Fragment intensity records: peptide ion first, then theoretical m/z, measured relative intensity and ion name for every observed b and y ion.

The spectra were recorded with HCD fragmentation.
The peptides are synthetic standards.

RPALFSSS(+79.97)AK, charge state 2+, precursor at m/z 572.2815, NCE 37
147.113|63 = y1+
218.150|16 = y2+
254.161|5 = b2+
325.198|8 = b3+
336.695|4 = b6++
438.282|28 = b4+
585.351|44 = b5+
672.383|100 = b6+
759.415|7 = b7+

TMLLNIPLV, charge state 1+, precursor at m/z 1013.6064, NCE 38
231.170|9 = y2+
233.095|100 = b2+
328.223|18 = y3+
346.180|65 = b3+
459.264|8 = b4+
573.307|4 = b5+

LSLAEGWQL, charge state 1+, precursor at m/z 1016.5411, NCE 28
201.123|14 = b2+
260.160|73 = y2+
314.207|20 = b3+
385.245|33 = b4+
446.240|27 = y3+
503.261|16 = y4+
514.287|32 = b5+
571.309|45 = b6+
632.304|42 = y5+
703.341|23 = y6+
757.388|100 = b7+
816.425|16 = y7+
885.446|88 = b8+

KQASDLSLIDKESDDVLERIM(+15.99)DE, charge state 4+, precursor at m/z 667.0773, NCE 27
148.060|15 = y1+
263.087|22 = y2+
328.198|1 = b3+
365.690|2 = b7++
410.123|8 = y3+
422.232|1 = b8++
461.221|19 = y7++
478.774|1 = b9++
510.755|1 = y8++
523.207|4 = y4+
530.257|6 = b5+
549.269|1 = b15+++
643.341|9 = b6+
664.856|4 = b12++
679.308|12 = y5+
708.372|3 = b13++
715.034|18 = b19+++
730.373|11 = b7+
752.729|15 = b20+++
765.886|9 = b14++
801.741|32 = b21+++
808.351|47 = y6+
823.399|100 = b15++
840.083|20 = b22+++
843.457|14 = b8+
846.402|2 = y22+++
855.380|5 = y14++
872.934|46 = b16++
911.922|7 = y15++
921.435|34 = y7+
929.476|4 = b17++
956.541|8 = b9+
968.464|2 = y16++
1011.980|1 = y17++
1071.568|4 = b10+

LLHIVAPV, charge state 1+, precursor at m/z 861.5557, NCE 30
215.139|11 = y2+
227.175|5 = b2+
286.176|8 = y3+
364.234|100 = b3+
385.245|11 = y4+
477.318|38 = b4+
498.329|32 = y5+
576.387|27 = b5+
635.388|30 = y6+
647.424|31 = b6+
748.472|91 = y7+

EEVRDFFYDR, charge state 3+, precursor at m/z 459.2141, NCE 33
175.119|49 = y1+
227.108|3 = y3++
290.146|28 = y2+
300.642|3 = y4++
453.209|100 = y3+
509.741|20 = y7++
559.275|31 = y8++
600.278|44 = y4+
623.796|9 = y9++
629.289|6 = b5+
747.346|5 = y5+
776.357|5 = b6+
862.373|3 = y6+

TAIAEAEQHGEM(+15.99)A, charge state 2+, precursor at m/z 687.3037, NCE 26
173.092|10 = b2+
286.176|3 = b3+
357.213|27 = b4+
486.256|2 = b5+
509.201|4 = y9++
557.293|8 = b6+
601.261|5 = y11++
817.315|37 = y7+
1017.394|100 = y9+
1137.517|2 = b11+
1201.515|11 = y11+